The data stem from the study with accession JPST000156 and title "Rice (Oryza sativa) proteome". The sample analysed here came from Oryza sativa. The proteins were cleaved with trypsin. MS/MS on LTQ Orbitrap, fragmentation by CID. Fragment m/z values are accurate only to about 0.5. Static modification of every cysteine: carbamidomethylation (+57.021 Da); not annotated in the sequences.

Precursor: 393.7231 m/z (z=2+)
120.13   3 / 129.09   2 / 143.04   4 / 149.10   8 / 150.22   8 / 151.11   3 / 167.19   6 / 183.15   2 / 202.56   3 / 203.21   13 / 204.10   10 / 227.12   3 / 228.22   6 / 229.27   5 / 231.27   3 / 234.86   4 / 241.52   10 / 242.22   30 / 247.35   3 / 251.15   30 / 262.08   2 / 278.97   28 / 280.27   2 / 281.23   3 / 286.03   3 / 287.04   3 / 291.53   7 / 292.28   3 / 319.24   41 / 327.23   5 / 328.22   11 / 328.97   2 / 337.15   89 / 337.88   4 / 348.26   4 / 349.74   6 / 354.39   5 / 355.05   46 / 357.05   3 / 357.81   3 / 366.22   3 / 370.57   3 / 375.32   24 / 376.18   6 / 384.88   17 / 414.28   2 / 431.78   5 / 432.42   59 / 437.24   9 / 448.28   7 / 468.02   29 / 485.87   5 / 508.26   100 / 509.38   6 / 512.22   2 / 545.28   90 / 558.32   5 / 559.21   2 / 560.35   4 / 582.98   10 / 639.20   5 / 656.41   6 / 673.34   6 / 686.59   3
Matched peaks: 319.24: y3 +DGK, 432.42: y4 +I, 545.28: y5 +I, 673.34: y6 +Q, 242.22: b2 +[Acetyl]-AQ, 355.05: b3 +I, 468.02: b4 +I, 129.09: y1-H2O, 414.28: y4-H2O, 328.22: y6-H2O 2+, 327.23: a3, 337.15: b3-H2O or y6 2+, 384.88: precursor-H2O 2+
Potential peptides:
#1 [Acetyl]-AQIIDGK | 0.95
Modified residues: acetylation on the N-terminus
Error: +4.2 ppm
Backbone bonds with an ion: 4 of 6
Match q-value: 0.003
Precursor neutral mass: 785.432 Da
Stretches of unproven order: D5-K7